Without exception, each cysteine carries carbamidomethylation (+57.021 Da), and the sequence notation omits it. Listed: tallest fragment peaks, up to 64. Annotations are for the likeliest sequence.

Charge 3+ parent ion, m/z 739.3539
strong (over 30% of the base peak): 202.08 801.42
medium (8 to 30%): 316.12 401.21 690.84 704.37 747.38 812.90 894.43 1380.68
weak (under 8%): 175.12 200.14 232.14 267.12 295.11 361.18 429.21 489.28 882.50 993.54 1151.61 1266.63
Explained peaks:
175.12	y1 +R
232.14	y2 +G
361.18	y3 +E
489.28	y4 +K
993.54	y8
1151.61	y10 +GT
1266.63	y11 +D
1380.68	y12 +N
690.84	y12++
747.38	y13++ +I
812.90	y14++ +M
894.43	y15++ +Y
202.08	b2 +NS
316.12	b3 +N
429.21	b4 +I
401.21	a4
267.12	YM-CO internal
295.11	YM internal
Plausible peptides:
1. NSNIYMINDGTYDLLKEGR	highly likely, 90%
Chemical formula: C95H150N26O33S
Mass error: -8.1 ppm
Intensity explained: 59%
Backbone bonds with an ion: 13 of 18
Protein match: Helicase HerA central domain-containing protein (PP_4448, Q88EL4)
Residues: 282-300
Order not fixed by the main ion series: N1-S2, G10-T11, Y12-L15

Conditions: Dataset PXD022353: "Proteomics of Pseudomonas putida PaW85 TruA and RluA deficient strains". Derived from Pseudomonas putida KT2440. Protease for the digest: trypsin. Recorded on LTQ Orbitrap XL.